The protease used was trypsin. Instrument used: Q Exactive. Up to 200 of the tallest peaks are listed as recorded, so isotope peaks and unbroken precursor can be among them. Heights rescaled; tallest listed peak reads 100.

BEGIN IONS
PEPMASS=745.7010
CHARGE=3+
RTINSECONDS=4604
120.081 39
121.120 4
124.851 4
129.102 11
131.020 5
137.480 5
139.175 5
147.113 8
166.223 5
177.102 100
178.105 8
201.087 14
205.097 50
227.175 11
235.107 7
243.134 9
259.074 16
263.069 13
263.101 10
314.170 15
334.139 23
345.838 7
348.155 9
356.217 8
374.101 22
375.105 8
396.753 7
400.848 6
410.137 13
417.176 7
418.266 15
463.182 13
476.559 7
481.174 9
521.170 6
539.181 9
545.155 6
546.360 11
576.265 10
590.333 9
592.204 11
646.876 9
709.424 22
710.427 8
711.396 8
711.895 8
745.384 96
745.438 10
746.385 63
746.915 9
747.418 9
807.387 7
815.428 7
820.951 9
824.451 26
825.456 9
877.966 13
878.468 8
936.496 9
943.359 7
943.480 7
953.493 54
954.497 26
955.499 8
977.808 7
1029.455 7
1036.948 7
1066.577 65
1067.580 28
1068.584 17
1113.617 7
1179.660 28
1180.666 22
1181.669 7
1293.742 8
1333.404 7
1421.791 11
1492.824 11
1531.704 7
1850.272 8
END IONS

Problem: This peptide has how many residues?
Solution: Peptide length = 19 residues.

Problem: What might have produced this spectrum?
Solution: GFEM[Oxidation]DFAELLLEDYKASLK, 99%

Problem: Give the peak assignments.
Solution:
- Imm-F, 120.081
- y1-H2O, 129.102
- y1, 147.113
- a2, 177.102
- a2 iso1, 178.105
- int AE, 201.087
- b2, 205.097
- int LL, 227.175
- int DF-CO, 235.107
- int EL, 243.134
- int M[Oxidation]D, 263.069
- int DF, 263.101
- int AEL, 314.170
- b3, 334.139
- int FAE, 348.155
- int ELL, 356.217
- int M[Oxidation]DF, 410.137
- b4-CH4SO, 417.176
- y4, 418.266
- int DFAE, 463.182
- b4, 481.174
- int FEM[Oxidation]D, 539.181
- y5, 546.360
- y10²⁺, 590.333
- y11²⁺, 646.876
- y6, 709.424
- y6 iso1, 710.427
- y12²⁺, 711.396
- y12²⁺ iso1, 711.895
- y7, 824.451
- y7 iso1, 825.456
- y15²⁺, 877.966
- y15²⁺ iso1, 878.468
- y8, 953.493
- y8 iso1, 954.497
- y8 iso2, 955.499
- y9, 1066.577
- y9 iso1, 1067.580
- y9 iso2, 1068.584
- y10, 1179.660
- y10 iso1, 1180.666
- y10 iso2, 1181.669
- y12, 1421.791
- y13, 1492.824

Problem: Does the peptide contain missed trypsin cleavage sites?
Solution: The enzyme failed to cut after K15, giving a count of 1.